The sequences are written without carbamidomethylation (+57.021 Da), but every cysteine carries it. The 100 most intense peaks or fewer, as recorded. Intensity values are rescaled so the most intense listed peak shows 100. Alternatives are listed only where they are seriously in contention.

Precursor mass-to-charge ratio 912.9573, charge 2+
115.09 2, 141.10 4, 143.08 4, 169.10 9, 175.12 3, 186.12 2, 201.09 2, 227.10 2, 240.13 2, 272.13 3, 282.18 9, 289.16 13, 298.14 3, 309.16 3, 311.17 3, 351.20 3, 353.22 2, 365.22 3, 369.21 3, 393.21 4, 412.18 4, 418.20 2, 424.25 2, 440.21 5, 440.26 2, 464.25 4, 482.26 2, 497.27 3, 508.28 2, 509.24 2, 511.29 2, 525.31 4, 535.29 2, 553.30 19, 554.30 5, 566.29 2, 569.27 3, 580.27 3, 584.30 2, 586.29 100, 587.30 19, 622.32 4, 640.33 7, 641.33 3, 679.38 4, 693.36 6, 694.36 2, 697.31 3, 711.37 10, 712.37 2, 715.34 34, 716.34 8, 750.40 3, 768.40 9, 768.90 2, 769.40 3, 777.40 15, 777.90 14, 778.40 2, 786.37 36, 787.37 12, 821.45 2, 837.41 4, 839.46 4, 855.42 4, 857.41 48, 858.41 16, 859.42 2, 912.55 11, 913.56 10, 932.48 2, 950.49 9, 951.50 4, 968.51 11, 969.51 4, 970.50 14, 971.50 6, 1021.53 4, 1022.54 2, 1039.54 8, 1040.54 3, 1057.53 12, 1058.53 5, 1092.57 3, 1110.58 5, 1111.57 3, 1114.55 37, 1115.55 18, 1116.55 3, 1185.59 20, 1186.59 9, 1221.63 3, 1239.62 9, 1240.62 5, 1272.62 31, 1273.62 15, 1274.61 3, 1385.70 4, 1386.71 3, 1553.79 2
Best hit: AAEPALSAGSLAAEPAENR - high
Modified residues: none; Calculated mass: 1823.9014 Da; Precursor mass error: -0.7 ppm; Intensity explained: 88%; Bonds covered: 15 of 18; Source protein: Zinc finger and BTB domain-containing protein 48 (ZBTB48, P10074); Measured neutral mass: 1823.900 Da
Matched peaks:
175.12	y_1+
289.16	y_2+
418.20	y_3+
586.29	y_5+
715.34	y_6+
786.37	y_7+
857.41	y_8+
970.50	y_9+
1057.53	y_10+
1114.55	y_11+
1185.59	y_12+
1272.62	y_13+
1385.70	y_14+
693.36	y_14++
1553.79	y_16+
777.40	y_16++
143.08	b_2+
272.13	b_3+
440.21	b_5+
553.30	b_6+
640.33	b_7+
711.37	b_8+
768.40	b_9+
855.42	b_10+
968.51	b_11+
1039.54	b_12+
1110.58	b_13+
1239.62	b_14+
569.27	y_5-NH3+
535.29	b_6-H2O+
622.32	b_7-H2O+
837.41	b_10-H2O+
950.49	b_11-H2O+
1021.53	b_12-H2O+
1092.57	b_13-H2O+
115.09	a_2+
525.31	a_6+
141.10	internal PA-CO
169.10	internal PA
201.09	internal AE
227.10	internal EP
282.18	internal PAL
298.14	internal AEP
369.21	internal PALS
497.27	internal PALSAG
554.30	b_6+ isotope
587.30	y_5+ isotope
641.33	b_7+ isotope
712.37	b_8+ isotope
716.34	y_6+ isotope
769.40	b_9+ isotope
777.90	y_16++ isotope
778.40	y_16++ 2nd isotope
787.37	y_7+ isotope
858.41	y_8+ isotope
859.42	y_8+ 2nd isotope
951.50	b_11-H2O+ isotope
969.51	b_11+ isotope
971.50	y_9+ isotope
1022.54	b_12-H2O+ isotope
1040.54	b_12+ isotope
1058.53	y_10+ isotope
1111.57	b_13+ isotope
1115.55	y_11+ isotope
1116.55	y_11+ 2nd isotope
1186.59	y_12+ isotope
1240.62	b_14+ isotope
1273.62	y_13+ isotope
1274.61	y_13+ 2nd isotope
1386.71	y_14+ isotope

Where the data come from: The sample originates from Homo sapiens. Fragmentation = HCD.